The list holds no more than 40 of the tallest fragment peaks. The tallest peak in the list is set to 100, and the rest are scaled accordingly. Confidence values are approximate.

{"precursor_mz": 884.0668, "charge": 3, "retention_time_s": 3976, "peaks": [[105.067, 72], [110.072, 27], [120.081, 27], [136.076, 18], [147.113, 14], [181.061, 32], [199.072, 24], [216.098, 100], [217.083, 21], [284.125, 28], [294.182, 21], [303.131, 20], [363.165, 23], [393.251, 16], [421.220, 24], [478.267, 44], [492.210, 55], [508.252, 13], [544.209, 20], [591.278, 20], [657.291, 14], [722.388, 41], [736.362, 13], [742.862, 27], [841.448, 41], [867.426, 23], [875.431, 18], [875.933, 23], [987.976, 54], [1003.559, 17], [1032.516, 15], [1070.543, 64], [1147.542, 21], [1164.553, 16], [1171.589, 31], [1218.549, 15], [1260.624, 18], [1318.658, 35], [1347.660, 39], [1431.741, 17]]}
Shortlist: {"SQSEEDPGEMELFTPNHPFPFSK": "90%"}
Modified residues: none | Molecular formula: C118H168N28O40S | Calculated mass: 2649.1693 Da | Mass error: +3.5 ppm | Share of listed intensity explained: 52% | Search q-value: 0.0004 | Protein match: Heat shock 70 kDa protein 4-like isoform X1 (LOC116299018, A0A6P8I4K5) | Precursor neutral mass: 2649.179 Da
Interpreted peaks:
* 110.07 = Imm-H
* 120.08 = Imm-F
* 147.11 = y1
* 199.07 = b2-NH3
* 216.10 = b2
* 217.08 = int. SE
* 284.13 = int. PGE
* 303.13 = b3
* 421.22 = y7-H2O²⁺
* 478.27 = y4
* 544.21 = int. PGEME
* 657.29 = int. PGEMEL
* 722.39 = y6
* 987.98 = y17²⁺
* 1070.54 = y9
* 1171.59 = y10
* 1318.66 = y11
* 1431.74 = y12

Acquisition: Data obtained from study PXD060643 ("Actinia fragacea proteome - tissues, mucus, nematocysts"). Species: Actinia fragacea. Sample details: extract: SDT buffer protein extract, trypsin digest. enzyme=trypsin. The instrument was Q Exactive HF, and the fragmentation method was HCD.